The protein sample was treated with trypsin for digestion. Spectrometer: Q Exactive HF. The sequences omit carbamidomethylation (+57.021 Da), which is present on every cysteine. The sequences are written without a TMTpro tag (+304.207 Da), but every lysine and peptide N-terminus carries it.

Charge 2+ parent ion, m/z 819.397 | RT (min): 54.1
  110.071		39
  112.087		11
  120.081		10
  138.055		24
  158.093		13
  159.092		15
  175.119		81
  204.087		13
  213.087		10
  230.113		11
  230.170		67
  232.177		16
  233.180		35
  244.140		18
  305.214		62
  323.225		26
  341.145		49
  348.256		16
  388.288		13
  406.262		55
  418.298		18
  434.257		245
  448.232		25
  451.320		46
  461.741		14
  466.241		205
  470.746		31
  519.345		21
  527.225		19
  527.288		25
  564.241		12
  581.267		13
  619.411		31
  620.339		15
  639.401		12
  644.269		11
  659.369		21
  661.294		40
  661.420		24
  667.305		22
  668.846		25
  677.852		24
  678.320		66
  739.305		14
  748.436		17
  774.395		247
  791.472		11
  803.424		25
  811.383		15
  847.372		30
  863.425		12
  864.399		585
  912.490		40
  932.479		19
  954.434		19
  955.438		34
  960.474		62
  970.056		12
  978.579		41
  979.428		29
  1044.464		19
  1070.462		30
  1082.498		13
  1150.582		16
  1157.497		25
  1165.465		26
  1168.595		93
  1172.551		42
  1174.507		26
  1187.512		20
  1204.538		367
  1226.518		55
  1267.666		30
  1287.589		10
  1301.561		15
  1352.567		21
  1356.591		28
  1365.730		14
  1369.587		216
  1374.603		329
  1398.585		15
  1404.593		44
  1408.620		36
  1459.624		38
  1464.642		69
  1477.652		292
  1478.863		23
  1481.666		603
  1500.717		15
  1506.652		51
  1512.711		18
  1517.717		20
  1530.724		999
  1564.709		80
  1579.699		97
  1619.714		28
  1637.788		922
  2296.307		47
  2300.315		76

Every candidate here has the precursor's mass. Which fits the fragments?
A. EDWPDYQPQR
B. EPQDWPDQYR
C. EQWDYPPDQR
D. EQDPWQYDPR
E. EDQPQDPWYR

(B)
A count of matched b and y ions gives 3 for A, 12 for B, 4 for C, 7 for D and 5 for E.

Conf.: 99%
Labelled peaks: 1637.788 is prec, 864.399 is y6, 1204.538 is y9, 774.395 is b4, 434.257 is b1, 466.241 is y3, 175.119 is y1, 678.320 is y5, 960.474 is b5, 305.214 is whole tag, 406.262 is a1, 341.145 is int. PQD, 1172.551 is b7, 661.294 is y5-NH3, 847.372 is y6-NH3, 979.428 is y7, 448.232 is y3-H2O, 659.369 is b3, 1187.512 is y9-NH3, 932.479 is a5, 527.225 is int. PQDW, 159.092 is imm(W), 739.305 is int. PQDWPD, 158.093 is y1-NH3, 581.267 is y4, 564.241 is y4-NH3, 112.087 is imm(R-NH3)